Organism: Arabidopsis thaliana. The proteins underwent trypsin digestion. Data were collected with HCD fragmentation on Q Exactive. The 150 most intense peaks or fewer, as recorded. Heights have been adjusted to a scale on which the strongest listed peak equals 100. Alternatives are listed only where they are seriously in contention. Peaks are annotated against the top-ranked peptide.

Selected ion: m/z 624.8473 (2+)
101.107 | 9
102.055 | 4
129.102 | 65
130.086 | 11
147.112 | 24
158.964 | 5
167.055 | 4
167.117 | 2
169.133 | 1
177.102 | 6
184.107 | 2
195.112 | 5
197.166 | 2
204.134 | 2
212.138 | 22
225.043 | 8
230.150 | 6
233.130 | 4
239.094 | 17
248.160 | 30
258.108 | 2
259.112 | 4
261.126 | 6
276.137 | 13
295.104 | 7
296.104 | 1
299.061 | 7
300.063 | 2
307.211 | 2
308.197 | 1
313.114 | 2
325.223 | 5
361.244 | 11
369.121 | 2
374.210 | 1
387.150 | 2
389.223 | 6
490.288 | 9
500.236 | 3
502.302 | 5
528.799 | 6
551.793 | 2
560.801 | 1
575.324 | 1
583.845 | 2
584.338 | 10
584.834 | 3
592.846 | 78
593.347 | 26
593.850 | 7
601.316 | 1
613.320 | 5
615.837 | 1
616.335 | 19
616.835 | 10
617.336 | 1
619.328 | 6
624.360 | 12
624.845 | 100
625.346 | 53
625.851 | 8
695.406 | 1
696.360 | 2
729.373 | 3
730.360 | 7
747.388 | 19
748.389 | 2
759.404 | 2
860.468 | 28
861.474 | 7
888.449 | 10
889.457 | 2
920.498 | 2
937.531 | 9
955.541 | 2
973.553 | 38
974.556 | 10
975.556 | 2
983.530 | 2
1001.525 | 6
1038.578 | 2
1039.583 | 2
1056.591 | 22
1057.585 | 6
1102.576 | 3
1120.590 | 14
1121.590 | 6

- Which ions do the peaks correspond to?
  y1 +K 147.112; y2 +T 248.160; y3 +L 361.244; y4 +E 490.288; y5 +E 619.328; y6 +Q 747.388; y7 +I 860.468; y8 +I 973.553; y9 +M(+15.99) 1120.590; y9^2 560.801; b2 +KM(+15.99) 276.137; b3 +I 389.223; b4 +I 502.302; b6 +QE 759.404; b7 +E 888.449; b8 +L 1001.525; b9 +T 1102.576; b9^2 551.793; y1-H2O 129.102; y1-NH3 130.086; y2-H2O 230.150; y5-H2O 601.316; y6-H2O 729.373; y6-NH3 730.360; y8-H2O 955.541; y9-CH4SO 1056.591; y9-CH4SO^2 528.799; b2-CH4SO 212.138; b2-NH3 259.112; b3-CH4SO 325.223; b6-CH4SO 695.406; b8-CH4SO 937.531; b8-H2O 983.530; b9-CH4SO 1038.578; a1 101.107; prec-CH4SO^2 592.846; prec-H2O^2 615.837; prec-NH3^2 616.335; prec^2 624.845; M(+15.99)I-CO internal 233.130; QE internal 258.108; M(+15.99)I internal 261.126; M(+15.99)II internal 374.210; QEE internal 387.150; IQEE internal 500.236; imm. E 102.055; prec-CH4SO^2 13C 593.347; prec-CH4SO^2 13C2 593.850; prec-NH3^2 13C 616.835; prec-NH3^2 13C2 617.336; prec^2 13C 625.346; prec^2 13C2 625.851; y6 13C 748.389; y7 13C 861.474; b7 13C 889.457; y8 13C 974.556; y8 13C2 975.556; b9-CH4SO 13C 1039.583; y9-CH4SO 13C 1057.585; y9 13C 1121.590

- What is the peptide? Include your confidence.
  1) KM(+15.99)IIQEELTK | firm

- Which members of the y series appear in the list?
  y1, y2, y3, y4, y5, y6, y7, y8 and y9.

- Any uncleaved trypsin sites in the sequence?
  1 left uncut: after K1.

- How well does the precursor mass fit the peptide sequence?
  Calculated m/z 624.8470 implies an error of +0.4 ppm.

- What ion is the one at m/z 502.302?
  The signal at m/z 502.302 is annotated b4: the first 4 residues (KMII), charge 1+.